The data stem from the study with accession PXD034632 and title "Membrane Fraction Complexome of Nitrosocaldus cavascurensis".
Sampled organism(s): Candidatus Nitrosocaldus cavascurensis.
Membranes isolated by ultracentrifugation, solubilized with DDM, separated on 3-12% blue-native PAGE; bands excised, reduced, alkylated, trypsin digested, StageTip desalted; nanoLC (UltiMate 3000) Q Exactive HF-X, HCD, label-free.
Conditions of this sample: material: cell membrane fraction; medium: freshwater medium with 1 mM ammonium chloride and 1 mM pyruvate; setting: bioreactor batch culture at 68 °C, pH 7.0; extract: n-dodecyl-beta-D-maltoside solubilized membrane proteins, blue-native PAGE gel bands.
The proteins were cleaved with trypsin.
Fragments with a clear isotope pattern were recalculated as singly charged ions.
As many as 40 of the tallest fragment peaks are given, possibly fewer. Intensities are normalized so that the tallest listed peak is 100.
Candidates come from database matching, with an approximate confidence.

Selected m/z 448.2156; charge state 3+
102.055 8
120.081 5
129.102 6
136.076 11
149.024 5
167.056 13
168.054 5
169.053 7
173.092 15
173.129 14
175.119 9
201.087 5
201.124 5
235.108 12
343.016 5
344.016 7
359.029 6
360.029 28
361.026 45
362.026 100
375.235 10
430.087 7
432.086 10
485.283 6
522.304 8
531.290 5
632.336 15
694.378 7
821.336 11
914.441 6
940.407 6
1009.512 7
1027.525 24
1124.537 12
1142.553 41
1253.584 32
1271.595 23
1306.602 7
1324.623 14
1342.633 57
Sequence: AEDIKPEFSIR with a calcium ion in place of two protons (+37.947 Da); the site is not settled 90%
Protein: YNCE-like beta-propeller domain-containing protein (NCAV_0415, A0A2K5APS5) | Residues: 442-452 | Measured neutral mass: 1341.625 Da
Identified fragments:
- 102.055: Imm-E
- 120.081: Imm-F
- 173.092: a(2)
- 175.119: y(1)
- 201.087: b(2)
- 375.235: y(3)
- 522.304: y(4)
- 821.336: b(7)
- 914.441: y(7)
- 1009.512: y(8)-H2O
- 1027.525: y(8)
- 1124.537: y(9)-H2O
- 1142.553: y(9)
- 1253.584: y(10)-H2O
- 1271.595: y(10)
- 1342.633: precursor